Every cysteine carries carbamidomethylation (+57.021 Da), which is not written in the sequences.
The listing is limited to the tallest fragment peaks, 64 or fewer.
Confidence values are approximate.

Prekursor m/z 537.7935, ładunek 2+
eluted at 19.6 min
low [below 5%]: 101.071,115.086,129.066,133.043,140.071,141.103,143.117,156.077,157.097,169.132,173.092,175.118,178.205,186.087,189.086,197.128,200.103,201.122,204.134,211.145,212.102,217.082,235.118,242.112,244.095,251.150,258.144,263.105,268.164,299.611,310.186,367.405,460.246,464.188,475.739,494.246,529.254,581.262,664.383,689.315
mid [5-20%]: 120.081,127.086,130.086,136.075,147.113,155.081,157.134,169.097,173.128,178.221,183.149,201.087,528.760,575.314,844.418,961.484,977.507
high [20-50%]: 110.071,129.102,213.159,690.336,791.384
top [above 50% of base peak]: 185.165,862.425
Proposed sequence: IVATDGGGLSGK
P(correct): 0.99
Monoisotopic mass: 1073.5717 Da
Precursor error: +0.7 ppm
Intensity explained: 61%
Bonds covered: 7 of 11
Labelled peaks:
m/z 129.102: y1-18
m/z 130.086: y1-17
m/z 147.113: y1
m/z 155.081: int AT-18
m/z 173.092: int AT
m/z 173.128: int LS-28
m/z 185.165: a2
m/z 189.086: int TD-28
m/z 201.122: int LS
m/z 204.134: y2
m/z 213.159: b2
m/z 217.082: int TD
m/z 258.144: int GLS
m/z 575.314: y7
m/z 690.336: y8
m/z 791.384: y9
m/z 844.418: y10-18
m/z 862.425: y10
m/z 961.484: y11

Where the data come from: Sample conditions: run type: standard; material: synthetic tryptic peptide pool. The instrument in this experiment was Orbitrap Fusion ETD; ions were fragmented by HCD. No biological sample was used; the peptides were synthesised.